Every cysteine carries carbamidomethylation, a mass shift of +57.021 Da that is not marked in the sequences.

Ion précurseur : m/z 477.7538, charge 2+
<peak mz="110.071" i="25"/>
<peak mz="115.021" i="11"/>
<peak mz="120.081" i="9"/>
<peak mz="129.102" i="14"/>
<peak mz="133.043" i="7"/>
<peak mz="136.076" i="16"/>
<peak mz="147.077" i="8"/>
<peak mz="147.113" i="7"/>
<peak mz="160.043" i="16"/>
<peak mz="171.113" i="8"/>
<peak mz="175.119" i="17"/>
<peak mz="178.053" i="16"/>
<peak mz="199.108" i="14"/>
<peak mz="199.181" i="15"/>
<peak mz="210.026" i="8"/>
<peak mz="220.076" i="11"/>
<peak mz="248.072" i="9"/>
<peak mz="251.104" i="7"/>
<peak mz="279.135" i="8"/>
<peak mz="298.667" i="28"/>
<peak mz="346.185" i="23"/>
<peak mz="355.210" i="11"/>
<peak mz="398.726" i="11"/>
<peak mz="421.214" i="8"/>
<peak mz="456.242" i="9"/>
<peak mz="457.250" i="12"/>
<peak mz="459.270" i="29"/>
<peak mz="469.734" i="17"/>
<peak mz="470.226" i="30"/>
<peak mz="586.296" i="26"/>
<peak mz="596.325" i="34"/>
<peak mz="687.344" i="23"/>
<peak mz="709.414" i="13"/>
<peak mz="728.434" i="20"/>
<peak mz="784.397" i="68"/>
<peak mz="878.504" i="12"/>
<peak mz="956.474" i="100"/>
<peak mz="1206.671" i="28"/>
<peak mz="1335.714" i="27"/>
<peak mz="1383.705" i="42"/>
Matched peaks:
y1	147.08
y4	457.25
y5	586.30
y6	687.34
y7	784.40
y8++	421.21
b2	171.11
Candidates, best first: {"LGPTEGRPQ": "99%"}
Mods: none
Chemical formula: C40H67N13O14
Theoretical neutral mass: 953.4930 Da
Mass error: +0.0 ppm
Share of listed intensity explained: 19%
Backbone bonds with an ion: 6 of 8
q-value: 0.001
Species: Homo sapiens
Measured neutral mass: 953.493 Da
Order taken from the database: G6-P8

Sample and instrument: The sample analysed here came from Homo sapiens. Experimental condition: strain: HEK293T; material: cell lysate immunoprecipitate; genotype: overexpression of tagged ZMYND8, ubiquitin and SPOP. Proteolytic enzyme: trypsin. The instrument in this experiment was LTQ Orbitrap Elite. Note that fragments of known charge are reported as if singly charged.